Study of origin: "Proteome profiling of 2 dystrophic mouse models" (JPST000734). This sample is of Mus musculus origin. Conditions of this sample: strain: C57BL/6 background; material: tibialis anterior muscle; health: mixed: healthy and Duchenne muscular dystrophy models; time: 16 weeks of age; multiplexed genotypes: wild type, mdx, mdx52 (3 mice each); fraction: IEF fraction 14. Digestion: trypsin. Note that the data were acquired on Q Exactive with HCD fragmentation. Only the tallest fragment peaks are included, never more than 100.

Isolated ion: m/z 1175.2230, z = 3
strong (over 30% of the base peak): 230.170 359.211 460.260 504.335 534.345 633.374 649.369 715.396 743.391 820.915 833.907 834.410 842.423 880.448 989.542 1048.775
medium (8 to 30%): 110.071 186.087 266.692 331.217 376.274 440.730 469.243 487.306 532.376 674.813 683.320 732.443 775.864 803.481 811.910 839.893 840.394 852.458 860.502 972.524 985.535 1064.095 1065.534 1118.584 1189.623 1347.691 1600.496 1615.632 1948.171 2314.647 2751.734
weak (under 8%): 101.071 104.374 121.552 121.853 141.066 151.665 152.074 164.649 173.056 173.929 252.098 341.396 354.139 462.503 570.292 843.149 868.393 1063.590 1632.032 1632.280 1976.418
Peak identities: y2 +K[+229.1629]Q (504.335); y3 +E (633.374); y4 +V (732.443); y5 +A (803.481); y6 +G (860.502); y7 +Q[+0.9840] (989.542); y8 +E (1118.584); y9 +A (1189.623); y11 +SA (1347.691); b1 +[+229.1629]-E (359.211); b2 +T (460.260); b4 +PW (743.391); b5 +H (880.448); b5 2+ (440.730); b6 2+ +G (469.243); b7 +Q (1065.534); b10 2+ +GQD (683.320); b12 2+ +QG (775.864); b13 2+ +Q (839.893); b14 2+ +G (868.393); y2-NH3 (487.306); y7-NH3 (972.524); b10-NH3 2+ (674.813); a1 (331.217); a4 (715.396); a5 (852.458); internal-GQ (186.087); imm Q (101.071); imm H (110.071); tag ion (230.170); b13 2+ isotope (840.394)
Call: [+229.1629]-ETPWHGQGQDQGQGPSQESAAEQ[+0.9840]GAVEK[+229.1629]Q
Assignment confidence: 90%
Not ruled out: none close
PTMs: a TMT 6/10/11-plex tag on the N-terminus, deamidation on Q23 and a TMT 6/10/11-plex tag on K28
Formula: C142[13C]8H229N41[15N]2O55
Calculated mass: 3522.6653 Da
Backbone bonds with an ion: 19 of 28
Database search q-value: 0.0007
Source protein: Synaptophysin-like protein 2 (Sypl2, O89104)
Location: 236-264
Organism: Mus musculus
Measured neutral mass: 3522.647 Da